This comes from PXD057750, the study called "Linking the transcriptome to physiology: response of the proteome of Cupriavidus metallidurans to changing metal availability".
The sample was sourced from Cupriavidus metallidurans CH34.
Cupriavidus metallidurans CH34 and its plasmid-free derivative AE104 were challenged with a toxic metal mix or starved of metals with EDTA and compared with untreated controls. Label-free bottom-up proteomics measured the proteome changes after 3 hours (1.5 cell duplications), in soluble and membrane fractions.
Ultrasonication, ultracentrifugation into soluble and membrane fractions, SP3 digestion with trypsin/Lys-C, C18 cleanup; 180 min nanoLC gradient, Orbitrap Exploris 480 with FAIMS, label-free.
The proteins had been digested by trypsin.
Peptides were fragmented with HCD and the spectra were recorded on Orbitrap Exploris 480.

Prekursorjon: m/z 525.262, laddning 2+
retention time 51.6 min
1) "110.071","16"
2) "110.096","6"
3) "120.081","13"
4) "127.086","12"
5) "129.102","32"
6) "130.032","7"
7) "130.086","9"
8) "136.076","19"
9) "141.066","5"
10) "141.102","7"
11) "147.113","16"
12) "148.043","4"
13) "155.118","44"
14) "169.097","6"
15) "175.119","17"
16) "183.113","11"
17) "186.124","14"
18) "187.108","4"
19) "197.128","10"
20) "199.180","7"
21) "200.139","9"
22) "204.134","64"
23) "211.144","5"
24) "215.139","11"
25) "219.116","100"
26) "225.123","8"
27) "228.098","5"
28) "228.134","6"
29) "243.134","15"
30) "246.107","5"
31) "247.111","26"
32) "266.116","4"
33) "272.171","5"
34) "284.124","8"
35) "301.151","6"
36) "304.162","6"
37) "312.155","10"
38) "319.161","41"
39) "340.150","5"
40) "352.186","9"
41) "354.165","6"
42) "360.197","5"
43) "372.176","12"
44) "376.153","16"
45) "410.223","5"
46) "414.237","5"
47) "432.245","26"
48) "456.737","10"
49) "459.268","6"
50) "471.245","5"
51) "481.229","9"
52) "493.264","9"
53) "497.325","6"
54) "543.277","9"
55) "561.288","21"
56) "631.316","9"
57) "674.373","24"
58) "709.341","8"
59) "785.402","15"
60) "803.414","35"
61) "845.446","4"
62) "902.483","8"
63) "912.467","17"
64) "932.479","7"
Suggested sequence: M[Oxidation]VELEIDGK - 0.99
Modifications: oxidation on M1; Formula: C44H76N10O17S; Calculated monoisotopic mass: 1048.5111 Da; Backbone bonds with an ion: 8 of 8; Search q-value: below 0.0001; From protein: NADH-quinone oxidoreductase (nuoG, Q1LPV7); Protein positions: 1-9; Taxon: Cupriavidus metallidurans; Neutral mass: 1048.509 Da
Peak annotations: 129.102 = y1-H2O, 130.086 = y1-NH3, 147.113 = y1, 183.113 = b2-CH4SO, 186.124 = y2-H2O, 187.108 = y2-NH3, 204.134 = y2, 215.139 = int. EL-CO, 219.116 = a2, 225.123 = int. EL-H2O, 243.134 = int. EL, 247.111 = b2, 301.151 = y3-H2O, 312.155 = b3-CH4SO, 319.161 = y3, 354.165 = int. ELE-H2O, 372.176 = int. ELE, 376.153 = b3, 414.237 = y4-H2O, 432.245 = y4, 471.245 = int. VELE, 493.264 = p-CH4SO++, 543.277 = y5-H2O, 561.288 = y5, 674.373 = y6, 785.402 = y7-H2O, 803.414 = y7, 902.483 = y8